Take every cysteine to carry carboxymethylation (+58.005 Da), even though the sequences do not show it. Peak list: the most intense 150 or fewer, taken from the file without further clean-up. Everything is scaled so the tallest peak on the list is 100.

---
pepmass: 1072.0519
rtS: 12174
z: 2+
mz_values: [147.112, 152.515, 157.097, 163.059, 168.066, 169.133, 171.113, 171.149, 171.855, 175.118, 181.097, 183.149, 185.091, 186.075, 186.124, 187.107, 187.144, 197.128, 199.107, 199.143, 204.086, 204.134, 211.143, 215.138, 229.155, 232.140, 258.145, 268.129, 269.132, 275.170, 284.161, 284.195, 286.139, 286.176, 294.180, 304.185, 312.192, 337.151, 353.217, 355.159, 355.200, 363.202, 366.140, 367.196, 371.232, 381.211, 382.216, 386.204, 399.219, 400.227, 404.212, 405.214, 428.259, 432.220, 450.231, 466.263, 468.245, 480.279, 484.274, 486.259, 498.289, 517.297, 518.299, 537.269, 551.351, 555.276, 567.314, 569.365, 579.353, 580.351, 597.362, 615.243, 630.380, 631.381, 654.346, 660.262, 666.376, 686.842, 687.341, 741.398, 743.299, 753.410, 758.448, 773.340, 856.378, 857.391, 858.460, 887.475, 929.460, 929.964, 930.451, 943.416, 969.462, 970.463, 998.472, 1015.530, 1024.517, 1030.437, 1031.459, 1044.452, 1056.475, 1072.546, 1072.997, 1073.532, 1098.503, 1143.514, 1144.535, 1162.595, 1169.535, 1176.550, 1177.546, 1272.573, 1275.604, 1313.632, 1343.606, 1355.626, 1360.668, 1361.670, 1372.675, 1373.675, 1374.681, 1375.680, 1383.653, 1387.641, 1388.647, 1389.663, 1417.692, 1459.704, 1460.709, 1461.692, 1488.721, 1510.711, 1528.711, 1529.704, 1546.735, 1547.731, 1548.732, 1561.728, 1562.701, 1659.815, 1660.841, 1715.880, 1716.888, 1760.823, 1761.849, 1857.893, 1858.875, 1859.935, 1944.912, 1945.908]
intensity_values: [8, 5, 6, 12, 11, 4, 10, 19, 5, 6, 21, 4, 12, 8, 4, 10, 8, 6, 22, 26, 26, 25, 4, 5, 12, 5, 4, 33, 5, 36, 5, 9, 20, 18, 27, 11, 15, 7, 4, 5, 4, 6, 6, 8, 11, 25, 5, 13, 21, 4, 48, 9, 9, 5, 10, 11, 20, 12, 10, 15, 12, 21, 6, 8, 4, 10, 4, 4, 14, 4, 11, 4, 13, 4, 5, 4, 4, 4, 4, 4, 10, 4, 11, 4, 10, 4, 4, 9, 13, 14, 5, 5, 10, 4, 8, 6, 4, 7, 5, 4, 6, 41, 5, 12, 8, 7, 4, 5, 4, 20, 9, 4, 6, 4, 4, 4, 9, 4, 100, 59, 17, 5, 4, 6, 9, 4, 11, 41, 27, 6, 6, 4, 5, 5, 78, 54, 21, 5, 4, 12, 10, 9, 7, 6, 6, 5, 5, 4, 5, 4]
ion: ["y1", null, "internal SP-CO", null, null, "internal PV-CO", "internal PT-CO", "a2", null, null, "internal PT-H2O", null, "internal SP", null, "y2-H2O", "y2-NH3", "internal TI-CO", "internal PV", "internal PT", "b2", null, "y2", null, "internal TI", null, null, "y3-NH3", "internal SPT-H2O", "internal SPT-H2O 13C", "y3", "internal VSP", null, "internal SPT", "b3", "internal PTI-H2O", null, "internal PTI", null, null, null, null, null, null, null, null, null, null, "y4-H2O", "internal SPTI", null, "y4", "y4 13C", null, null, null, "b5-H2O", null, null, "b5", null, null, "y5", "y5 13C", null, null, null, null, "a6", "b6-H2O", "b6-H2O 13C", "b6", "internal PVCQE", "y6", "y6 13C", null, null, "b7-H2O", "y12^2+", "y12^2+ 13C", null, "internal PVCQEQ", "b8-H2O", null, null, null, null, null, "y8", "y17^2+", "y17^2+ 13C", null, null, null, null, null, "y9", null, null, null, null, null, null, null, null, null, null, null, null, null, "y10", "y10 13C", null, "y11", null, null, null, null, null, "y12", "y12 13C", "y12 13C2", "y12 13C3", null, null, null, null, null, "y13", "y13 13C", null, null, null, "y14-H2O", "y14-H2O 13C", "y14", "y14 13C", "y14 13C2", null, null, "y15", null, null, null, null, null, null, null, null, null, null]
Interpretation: VVSPTISSPVCQEQLIEAGK
Probability correct: 99%
PTMs: only the fixed ones; Elemental formula: C92H155N23O33S; Error: +0.7 ppm; Bond coverage: 16 of 19; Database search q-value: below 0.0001; Order not fixed by the main ion series: P4-T5, E13-Q14

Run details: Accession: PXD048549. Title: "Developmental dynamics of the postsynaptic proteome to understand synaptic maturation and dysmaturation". Organisms in this study: Callithrix jacchus and Mus musculus. Sample details: health: normal; time: adult; extract: postsynaptic density fraction. The sample was digested using trypsin. Fragmentation by HCD; spectra measured on Q Exactive HF-X.